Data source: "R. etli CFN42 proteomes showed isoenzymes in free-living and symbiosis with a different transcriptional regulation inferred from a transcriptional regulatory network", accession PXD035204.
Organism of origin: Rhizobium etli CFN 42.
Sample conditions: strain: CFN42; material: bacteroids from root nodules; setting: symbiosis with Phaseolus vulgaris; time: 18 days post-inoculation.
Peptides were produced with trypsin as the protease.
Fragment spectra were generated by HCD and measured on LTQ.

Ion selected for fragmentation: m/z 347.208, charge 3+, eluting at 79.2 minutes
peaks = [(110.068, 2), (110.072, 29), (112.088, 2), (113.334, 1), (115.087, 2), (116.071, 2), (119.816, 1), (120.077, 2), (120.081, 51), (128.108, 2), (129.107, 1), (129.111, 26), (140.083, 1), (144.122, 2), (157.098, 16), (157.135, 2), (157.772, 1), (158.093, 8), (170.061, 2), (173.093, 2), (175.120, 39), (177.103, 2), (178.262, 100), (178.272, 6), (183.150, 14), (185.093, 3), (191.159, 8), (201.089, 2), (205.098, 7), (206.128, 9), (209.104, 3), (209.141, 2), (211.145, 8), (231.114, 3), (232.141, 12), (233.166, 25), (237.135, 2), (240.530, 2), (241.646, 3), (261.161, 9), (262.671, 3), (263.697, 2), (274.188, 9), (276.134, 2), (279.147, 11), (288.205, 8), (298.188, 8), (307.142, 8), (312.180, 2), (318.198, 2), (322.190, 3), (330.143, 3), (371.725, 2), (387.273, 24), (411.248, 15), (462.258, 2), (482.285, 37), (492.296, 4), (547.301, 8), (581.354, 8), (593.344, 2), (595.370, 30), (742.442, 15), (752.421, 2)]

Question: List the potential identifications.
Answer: SPLFLAHVR
Chance of being right: 0.99

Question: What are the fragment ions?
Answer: 175.120 = y1, 274.188 = y2, 411.248 = y3, 206.128 = y3++, 482.285 = y4, 241.646 = y4++, 595.370 = y5, 298.188 = y5++, 742.442 = y6, 371.725 = y6++, 318.198 = y8+++, 185.093 = b2, 158.093 = y1-NH3, 157.098 = a2, 183.150 = internal PL-CO, 209.104 = internal AH, 209.141 = internal HV-CO, 211.145 = internal PL, 233.166 = internal LF-CO, 237.135 = internal HV, 261.161 = internal LF, 322.190 = internal LAH, 110.072 = immonium H, 112.088 = immonium R-NH3, 120.081 = immonium F